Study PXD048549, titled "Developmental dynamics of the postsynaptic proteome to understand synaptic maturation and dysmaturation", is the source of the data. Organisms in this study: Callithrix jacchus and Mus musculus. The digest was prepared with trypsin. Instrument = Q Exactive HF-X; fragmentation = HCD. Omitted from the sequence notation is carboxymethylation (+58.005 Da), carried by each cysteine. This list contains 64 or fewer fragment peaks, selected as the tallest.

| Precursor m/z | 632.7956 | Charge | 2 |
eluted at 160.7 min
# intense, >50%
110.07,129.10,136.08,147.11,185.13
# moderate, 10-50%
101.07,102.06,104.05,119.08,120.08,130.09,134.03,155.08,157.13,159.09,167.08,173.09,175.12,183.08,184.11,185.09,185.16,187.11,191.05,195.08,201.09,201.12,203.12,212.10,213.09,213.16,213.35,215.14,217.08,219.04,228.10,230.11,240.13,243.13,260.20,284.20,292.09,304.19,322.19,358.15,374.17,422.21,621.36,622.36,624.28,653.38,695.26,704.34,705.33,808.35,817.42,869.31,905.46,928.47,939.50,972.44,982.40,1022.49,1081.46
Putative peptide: GCTQLEDEALK
How sure: strong
Modified residues: only the fixed ones; Monoisotopic mass: 1263.5653 Da; Error: +9.0 ppm; Matched intensity: 27%; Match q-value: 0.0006; Precursor neutral mass: 1263.577 Da; Residues the ladder does not order: G1-C2, T3-Q4, E6-A9
Labelled peaks: 147.11: y1 +K, 260.20: y2 +L, 704.34: y6, 817.42: y7 +L, 219.04: b2 +GC, 129.10: y1-18, 130.09: y1-17, 928.47: y8-17, 191.05: a2, 292.09: a3, 624.28: p-17^2, 101.07: Imm-Q, 102.06: Imm-E